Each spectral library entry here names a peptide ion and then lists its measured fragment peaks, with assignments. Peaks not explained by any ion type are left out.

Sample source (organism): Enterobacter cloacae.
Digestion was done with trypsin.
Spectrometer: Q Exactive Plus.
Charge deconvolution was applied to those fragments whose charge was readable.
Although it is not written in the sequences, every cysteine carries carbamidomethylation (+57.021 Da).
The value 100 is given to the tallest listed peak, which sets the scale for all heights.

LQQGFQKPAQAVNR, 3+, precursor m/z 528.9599
m/z 120.081 i 12 label imm(F)
m/z 175.120 i 7 label y1
m/z 177.103 i 4 label int GF-CO
m/z 186.088 i 2 label int QG
m/z 205.098 i 2 label int GF
m/z 225.124 i 8 label b2-NH3
m/z 242.151 i 16 label b2
m/z 257.162 i 2 label int QK
m/z 276.135 i 6 label int FQ
m/z 289.163 i 2 label y2
m/z 333.157 i 9 label int QGF
m/z 370.208 i 2 label b3
m/z 388.234 i 3 label y3
m/z 459.268 i 9 label y4
m/z 461.217 i 2 label int QQGF
m/z 497.780 i 3 label y9-NH3²⁺
m/z 587.330 i 7 label y5
m/z 658.368 i 7 label y6
m/z 738.395 i 4 label y7-NH3
m/z 755.419 i 100 label y7
m/z 883.516 i 21 label y8
m/z 1011.575 i 5 label y9
m/z 1158.640 i 3 label y10
m/z 1215.668 i 16 label y11
m/z 1326.702 i 31 label y12-NH3
m/z 1343.724 i 13 label y12
m/z 1454.759 i 13 label y13-NH3
Chance of being right: 0.99

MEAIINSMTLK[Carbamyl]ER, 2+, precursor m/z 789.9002
m/z 175.119 i 24 label y1
m/z 233.096 i 14 label a2
m/z 261.091 i 53 label b2
m/z 304.163 i 6 label y2
m/z 314.171 i 6 label int EAI
m/z 332.128 i 100 label b3
m/z 417.218 i 23 label a4
m/z 445.212 i 28 label b4
m/z 475.264 i 6 label y3
m/z 689.399 i 11 label y5
m/z 820.442 i 11 label y6
m/z 907.467 i 21 label y7
m/z 1004.484 i 24 label y8-NH3
m/z 1021.512 i 59 label y8
m/z 1117.564 i 24 label y9-NH3
m/z 1134.599 i 57 label y9
Chance of being right: 0.90